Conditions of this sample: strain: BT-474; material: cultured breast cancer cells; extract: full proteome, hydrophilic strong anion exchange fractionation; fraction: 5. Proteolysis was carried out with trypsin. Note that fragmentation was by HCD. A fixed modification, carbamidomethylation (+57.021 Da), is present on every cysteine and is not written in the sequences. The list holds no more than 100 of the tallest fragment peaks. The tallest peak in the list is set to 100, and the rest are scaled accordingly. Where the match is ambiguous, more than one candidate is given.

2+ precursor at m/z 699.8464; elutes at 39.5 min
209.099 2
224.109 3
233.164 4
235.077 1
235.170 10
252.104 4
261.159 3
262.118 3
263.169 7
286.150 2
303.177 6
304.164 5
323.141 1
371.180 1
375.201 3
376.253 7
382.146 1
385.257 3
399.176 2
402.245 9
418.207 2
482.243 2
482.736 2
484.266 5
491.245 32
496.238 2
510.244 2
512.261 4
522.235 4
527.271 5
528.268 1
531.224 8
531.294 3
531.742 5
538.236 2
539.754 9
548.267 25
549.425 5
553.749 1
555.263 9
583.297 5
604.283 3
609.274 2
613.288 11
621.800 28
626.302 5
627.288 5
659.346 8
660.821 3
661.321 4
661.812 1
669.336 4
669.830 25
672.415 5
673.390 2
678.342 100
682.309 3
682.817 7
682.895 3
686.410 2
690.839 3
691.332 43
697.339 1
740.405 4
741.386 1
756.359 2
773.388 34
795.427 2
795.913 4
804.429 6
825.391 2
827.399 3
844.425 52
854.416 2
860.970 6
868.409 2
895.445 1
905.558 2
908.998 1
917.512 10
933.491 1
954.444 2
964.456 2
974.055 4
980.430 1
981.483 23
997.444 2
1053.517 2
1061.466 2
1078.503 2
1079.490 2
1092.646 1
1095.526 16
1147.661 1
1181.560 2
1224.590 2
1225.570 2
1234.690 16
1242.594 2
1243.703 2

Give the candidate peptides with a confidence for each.
(+43.01)-LFNHANQEVQR - 99%

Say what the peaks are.
262.118 internal FN
303.177 y2
304.164 b2
399.176 internal FNH
402.245 y3
418.207 b3
482.243 y8-H2O^2
482.736 y8-NH3^2
491.245 y8^2
527.271 a4
538.236 b4-NH3
539.754 b9-H2O^2
548.267 y9^2
555.263 b4
609.274 b5-NH3
613.288 y10-NH3^2
621.800 y10^2
626.302 b5
659.346 y5
690.839 p-H2O^2
691.332 p-NH3^2
756.359 y6-NH3
773.388 y6
827.399 y7-NH3
844.425 y7
868.409 b7
964.456 y8-NH3
981.483 y8
997.444 b8
1078.503 b9-H2O
1079.490 b9-NH3
1095.526 y9
1225.570 y10-NH3
1242.594 y10

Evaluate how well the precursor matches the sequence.
Using the theoretical m/z of 699.8473, one obtains an error of -1.3 ppm.

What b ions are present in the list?
b2, b3, b4, b5, b7 and b8.